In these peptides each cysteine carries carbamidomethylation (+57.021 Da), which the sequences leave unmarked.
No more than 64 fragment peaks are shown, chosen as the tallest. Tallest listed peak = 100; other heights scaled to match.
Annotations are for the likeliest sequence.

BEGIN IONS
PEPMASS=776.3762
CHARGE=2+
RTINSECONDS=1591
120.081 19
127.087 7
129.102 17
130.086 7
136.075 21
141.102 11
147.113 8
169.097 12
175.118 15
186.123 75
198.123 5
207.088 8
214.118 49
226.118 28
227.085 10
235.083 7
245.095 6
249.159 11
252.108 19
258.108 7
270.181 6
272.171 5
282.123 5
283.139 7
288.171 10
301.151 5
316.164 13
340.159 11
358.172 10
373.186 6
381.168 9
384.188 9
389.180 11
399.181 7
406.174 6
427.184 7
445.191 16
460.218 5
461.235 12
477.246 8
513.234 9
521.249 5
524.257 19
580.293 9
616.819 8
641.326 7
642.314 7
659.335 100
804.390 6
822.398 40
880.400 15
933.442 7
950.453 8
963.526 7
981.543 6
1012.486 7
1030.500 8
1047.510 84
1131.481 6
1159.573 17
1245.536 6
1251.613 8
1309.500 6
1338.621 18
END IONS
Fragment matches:
120.081	imm. F
129.102	y_1-H2O
130.086	y_1-NH3
136.075	imm. Y
147.113	y_1
186.123	a_2
198.123	internal PQ-CO
214.118	b_2
226.118	internal PQ
258.108	internal QE
283.139	b_3-H2O
301.151	b_3
340.159	b_4-H2O
358.172	b_4
373.186	internal FPQ
384.188	internal PTGQ
389.180	internal PQY
461.235	y_4
524.257	y_9 2+
641.326	y_6-H2O
642.314	y_6-NH3
659.335	y_6
804.390	y_7-H2O
822.398	y_7
933.442	y_8-NH3
950.453	y_8
1047.510	y_9
1251.613	y_11
1338.621	y_12
Suggested sequence: NVSGFPQYPTGQEK (prob. 99%)
Chemical formula: C69H102N18O23
Theoretical neutral mass: 1550.7365 Da
Precursor mass error: +0.9 ppm
Backbone bonds with an ion: 9 of 13
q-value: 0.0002
Protein match: Transcription factor 20 (TCF20, Q9UGU0)
Location: 720-733
Taxon: Homo sapiens
Precursor neutral mass: 1550.738 Da

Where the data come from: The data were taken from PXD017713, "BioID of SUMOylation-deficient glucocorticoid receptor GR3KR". organism=Homo sapiens. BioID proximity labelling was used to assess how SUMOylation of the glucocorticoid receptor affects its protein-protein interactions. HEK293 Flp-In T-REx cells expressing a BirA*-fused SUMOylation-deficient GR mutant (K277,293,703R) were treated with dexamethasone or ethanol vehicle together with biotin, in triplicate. Sample conditions: strain: Flp-In 293 T-REx; material: cells; genotype: BirA*-GR3KR SUMOylation-deficient glucocorticoid receptor (K277,293,703R), tetracycline-inducible; treatment: dexamethasone; time: 6 h; extract: Strep-Tactin biotin pull-down. Proteins were proteolysed with trypsin. Instrument = LTQ Orbitrap Elite; fragmentation = HCD.